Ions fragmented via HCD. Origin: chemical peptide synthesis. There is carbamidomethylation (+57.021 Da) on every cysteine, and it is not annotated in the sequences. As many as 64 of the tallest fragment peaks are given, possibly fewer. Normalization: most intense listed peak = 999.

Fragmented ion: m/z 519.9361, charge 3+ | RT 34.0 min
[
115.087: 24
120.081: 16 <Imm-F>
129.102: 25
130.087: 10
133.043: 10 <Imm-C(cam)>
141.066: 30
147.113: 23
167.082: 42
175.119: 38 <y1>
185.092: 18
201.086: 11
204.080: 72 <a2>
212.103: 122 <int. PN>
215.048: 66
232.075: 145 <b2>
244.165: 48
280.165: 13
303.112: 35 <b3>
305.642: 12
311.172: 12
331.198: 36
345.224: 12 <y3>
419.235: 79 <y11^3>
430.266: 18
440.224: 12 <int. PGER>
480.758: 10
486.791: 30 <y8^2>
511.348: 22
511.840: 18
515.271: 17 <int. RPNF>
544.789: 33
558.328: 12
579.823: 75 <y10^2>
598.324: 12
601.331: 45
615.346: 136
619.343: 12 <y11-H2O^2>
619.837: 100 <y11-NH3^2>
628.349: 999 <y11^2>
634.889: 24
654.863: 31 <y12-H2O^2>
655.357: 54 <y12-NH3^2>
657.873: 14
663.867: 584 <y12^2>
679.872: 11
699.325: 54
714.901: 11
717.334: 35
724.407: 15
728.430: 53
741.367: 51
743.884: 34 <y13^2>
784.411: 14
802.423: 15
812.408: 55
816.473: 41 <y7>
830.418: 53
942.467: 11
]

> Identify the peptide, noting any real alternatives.
ACAPGERPNFLGIR
Confidence in the match: 0.99
Lower-ranked matches: none